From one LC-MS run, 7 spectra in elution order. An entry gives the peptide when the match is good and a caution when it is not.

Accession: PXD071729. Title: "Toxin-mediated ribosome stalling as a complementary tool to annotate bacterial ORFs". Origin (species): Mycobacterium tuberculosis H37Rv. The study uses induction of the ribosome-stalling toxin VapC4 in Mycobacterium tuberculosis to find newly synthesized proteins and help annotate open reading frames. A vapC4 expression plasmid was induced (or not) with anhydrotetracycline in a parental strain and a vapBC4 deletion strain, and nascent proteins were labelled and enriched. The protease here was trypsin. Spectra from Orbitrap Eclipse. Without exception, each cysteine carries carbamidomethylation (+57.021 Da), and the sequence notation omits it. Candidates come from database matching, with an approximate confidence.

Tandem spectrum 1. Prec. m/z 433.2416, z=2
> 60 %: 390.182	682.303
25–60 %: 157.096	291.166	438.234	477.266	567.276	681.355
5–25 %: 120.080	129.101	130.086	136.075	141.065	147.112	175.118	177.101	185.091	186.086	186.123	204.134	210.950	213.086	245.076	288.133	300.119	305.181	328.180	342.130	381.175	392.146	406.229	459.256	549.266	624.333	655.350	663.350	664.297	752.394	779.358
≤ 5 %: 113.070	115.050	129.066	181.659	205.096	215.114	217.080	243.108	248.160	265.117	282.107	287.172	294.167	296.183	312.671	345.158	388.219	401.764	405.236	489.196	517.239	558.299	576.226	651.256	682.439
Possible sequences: unassigned

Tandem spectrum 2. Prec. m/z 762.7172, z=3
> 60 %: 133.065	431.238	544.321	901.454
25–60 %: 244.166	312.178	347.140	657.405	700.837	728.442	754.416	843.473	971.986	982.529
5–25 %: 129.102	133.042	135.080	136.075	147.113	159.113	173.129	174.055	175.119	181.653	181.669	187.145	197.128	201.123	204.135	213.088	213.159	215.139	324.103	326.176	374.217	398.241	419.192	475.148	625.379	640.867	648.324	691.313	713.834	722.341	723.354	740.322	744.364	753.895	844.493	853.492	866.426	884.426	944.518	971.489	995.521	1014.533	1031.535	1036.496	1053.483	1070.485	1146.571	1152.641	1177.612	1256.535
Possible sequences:
* LTEPDDM[+15.9949]LTTGIEVEARPPGK via the M+1 peak (confidence 99%)
Formula: C97H161N25O36S
Peaks accounted for:
129.102 → y1-18
147.113 → y1
187.145 → a2
197.128 → b2-18
204.135 → y2
215.139 → b2
326.176 → b3-18
398.241 → y4
625.379 → y6
754.416 → y7
853.492 → y8
971.489 → y18^2
971.986 → y18^2 M+1
982.529 → y9
1152.641 → y11

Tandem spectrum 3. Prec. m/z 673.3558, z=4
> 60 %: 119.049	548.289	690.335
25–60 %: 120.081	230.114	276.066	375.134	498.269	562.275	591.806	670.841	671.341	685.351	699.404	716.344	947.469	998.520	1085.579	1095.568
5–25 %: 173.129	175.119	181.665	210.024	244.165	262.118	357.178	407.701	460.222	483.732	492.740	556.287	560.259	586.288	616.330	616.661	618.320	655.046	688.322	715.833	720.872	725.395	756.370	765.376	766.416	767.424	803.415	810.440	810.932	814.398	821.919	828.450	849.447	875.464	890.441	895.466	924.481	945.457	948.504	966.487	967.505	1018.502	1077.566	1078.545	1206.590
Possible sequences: unknown

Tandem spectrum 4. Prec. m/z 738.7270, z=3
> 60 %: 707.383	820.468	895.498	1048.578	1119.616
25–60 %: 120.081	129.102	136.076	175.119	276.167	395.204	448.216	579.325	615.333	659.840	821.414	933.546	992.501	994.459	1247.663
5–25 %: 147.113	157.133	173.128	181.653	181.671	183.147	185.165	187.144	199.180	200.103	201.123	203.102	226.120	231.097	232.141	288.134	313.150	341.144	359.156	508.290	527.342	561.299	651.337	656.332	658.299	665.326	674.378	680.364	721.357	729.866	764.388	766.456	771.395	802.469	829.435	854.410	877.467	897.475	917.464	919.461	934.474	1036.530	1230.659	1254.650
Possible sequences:
* RIPTGLGAEPGETLM[+15.9949]LLGDTR via the M+1 peak (confidence 90%)
Formula: C94H161N27O32S
Peaks accounted for:
175.119 → y1
276.167 → y2
448.216 → y4
508.290 → b5-17
561.299 → y5
659.840 → y12^2
674.378 → y6
766.456 → b8
821.414 → y7
895.498 → b9

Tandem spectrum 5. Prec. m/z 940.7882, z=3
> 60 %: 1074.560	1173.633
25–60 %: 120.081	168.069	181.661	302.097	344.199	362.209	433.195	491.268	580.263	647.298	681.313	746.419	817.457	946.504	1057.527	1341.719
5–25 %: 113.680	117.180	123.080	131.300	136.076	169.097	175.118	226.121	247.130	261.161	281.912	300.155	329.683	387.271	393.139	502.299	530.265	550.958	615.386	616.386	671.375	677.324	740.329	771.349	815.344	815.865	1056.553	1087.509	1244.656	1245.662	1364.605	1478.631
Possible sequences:
* FFSHQPDLNYDNPAVQEAMIDVIR via the M+1 peak (confidence 99%)
Formula: C126H187N33O39S
Peaks accounted for:
120.081 → imm F
136.076 → imm Y
169.097 → internal-PA
175.118 → y1
226.121 → internal-QP
387.271 → y3
393.139 → internal-NYD
502.299 → y4
615.386 → y5
616.386 → y5 M+1
647.298 → b5
671.375 → y12^2
746.419 → y6
815.344 → b14-17^2
817.457 → y7
946.504 → y8
1056.553 → y9-18
1057.527 → y9-17
1074.560 → y9
1173.633 → y10
1244.656 → y11
1245.662 → y11 M+1
1341.719 → y12
1364.605 → b11
1478.631 → b12

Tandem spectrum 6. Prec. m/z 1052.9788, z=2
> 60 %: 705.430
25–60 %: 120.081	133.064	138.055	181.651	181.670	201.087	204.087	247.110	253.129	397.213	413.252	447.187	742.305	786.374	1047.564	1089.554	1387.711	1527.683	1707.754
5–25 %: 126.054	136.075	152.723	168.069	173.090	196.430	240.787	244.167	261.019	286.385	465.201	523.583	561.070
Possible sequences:
* AEYTLPDLDWDYGALEPH (confidence 90%)
Formula: C97H133N21O32 | Error: +0.2 ppm
Peaks accounted for:
136.075 → imm Y
173.090 → a2
201.087 → b2
253.129 → y2
447.187 → b4-18
465.201 → b4
742.305 → internal-PDLDWD
786.374 → y7
1527.683 → y13

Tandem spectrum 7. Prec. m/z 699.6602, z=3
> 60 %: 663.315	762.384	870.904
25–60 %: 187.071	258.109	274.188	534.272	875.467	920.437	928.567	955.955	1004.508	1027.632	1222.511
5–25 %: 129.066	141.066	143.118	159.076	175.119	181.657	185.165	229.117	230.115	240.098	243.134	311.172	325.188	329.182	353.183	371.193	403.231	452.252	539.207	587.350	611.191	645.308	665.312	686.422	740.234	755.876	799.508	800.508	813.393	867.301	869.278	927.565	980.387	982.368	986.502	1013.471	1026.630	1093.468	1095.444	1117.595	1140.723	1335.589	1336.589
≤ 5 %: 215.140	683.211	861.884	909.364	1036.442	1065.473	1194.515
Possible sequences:
* ADAVDDEELLELVEMEVR with a sodium ion in place of a proton (+21.982 Da); the site is not settled (confidence 90%)
Peaks accounted for:
159.076 → a2
175.119 → y1
187.071 → b2
215.140 → internal-EL-28
229.117 → internal-VE
230.115 → a3
240.098 → b3-18
243.134 → internal-EL
258.109 → b3
274.188 → y2
403.231 → y3
534.272 → y4
645.308 → y5-18
663.315 → y5
755.876 → y12^2
762.384 → y6
813.393 → y13^2
867.301 → b8
870.904 → y14^2
875.467 → y7
920.437 → y15^2
955.955 → y16^2
980.387 → b9
986.502 → y8-18
1004.508 → y8
1013.471 → y17^2
1065.473 → a10
1093.468 → b10
1117.595 → y9
1194.515 → a11
1222.511 → b11
1335.589 → b12
1336.589 → b12 M+1